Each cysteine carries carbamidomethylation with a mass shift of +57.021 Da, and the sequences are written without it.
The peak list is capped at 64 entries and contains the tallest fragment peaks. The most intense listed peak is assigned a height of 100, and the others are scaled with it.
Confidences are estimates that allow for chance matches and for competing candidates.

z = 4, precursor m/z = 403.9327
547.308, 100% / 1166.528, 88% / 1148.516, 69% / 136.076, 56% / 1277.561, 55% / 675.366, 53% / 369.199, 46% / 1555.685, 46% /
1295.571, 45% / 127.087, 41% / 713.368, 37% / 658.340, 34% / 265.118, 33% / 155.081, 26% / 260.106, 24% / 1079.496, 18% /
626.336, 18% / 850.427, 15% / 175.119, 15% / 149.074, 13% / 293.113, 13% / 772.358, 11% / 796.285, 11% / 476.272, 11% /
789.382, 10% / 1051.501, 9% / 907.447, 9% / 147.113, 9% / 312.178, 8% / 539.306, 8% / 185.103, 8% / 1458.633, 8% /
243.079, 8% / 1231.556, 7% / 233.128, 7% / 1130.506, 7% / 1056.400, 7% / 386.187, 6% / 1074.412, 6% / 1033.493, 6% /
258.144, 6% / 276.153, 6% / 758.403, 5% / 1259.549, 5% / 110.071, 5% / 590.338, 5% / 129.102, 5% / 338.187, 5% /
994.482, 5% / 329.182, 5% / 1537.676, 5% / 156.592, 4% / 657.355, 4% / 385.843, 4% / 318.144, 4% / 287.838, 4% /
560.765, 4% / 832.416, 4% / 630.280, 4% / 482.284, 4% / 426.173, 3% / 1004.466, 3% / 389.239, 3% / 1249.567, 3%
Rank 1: GPYES(fo)GSGHSSGLGHR (0.75); else GPYESGS(fo)GHSSGLGHR (0.15)
These differ only in where the modification sits.
Protein match: Hornerin (HRNR, Q86YZ3)
Fragment matches for the leading candidate:
110.07  Imm-H
127.09  a2
136.08  Imm-Y
155.08  b2
156.59  y2++
175.12  y1
185.10  y3++
258.14  int SGL
265.12  int YE-CO
293.11  int YE
312.18  y2
318.14  b3
369.20  y3
482.28  y4
539.31  y5
626.34  y6
713.37  y7
832.42  y8-H2O
850.43  y8
907.45  y9
994.48  y10
1033.49  y11-H2O
1051.50  y11
1056.40  b11-H2O
1074.41  b11
1148.52  y12-H2O
1166.53  y12
1277.56  y13-H2O
1295.57  y13
1458.63  y14
1537.68  y15-H2O
1555.69  y15

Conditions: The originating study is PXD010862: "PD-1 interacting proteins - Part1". The biological source of the sample is Mus musculus. The study identifies proteins interacting with the coinhibitory receptor PD-1 in primary mouse CD4+ effector T cells by affinity purification of endogenously Twin-Strep-tagged PD-1 followed by mass spectrometry. Cells from PD-1-OST knock-in mice and from wild-type control mice were left unstimulated or treated with pervanadate for 2, 5 or 15 min, in three independent biological replicates. Recorded for this sample: material: CD4+ effector T cells; extract: Strep-Tactin affinity purification of PD-1 complexes. Proteolysis was carried out with trypsin. For these measurements the instrument was Orbitrap Fusion Lumos. The peak lists were processed by MaxQuant, which moves fragments of known charge to their 1+ m/z.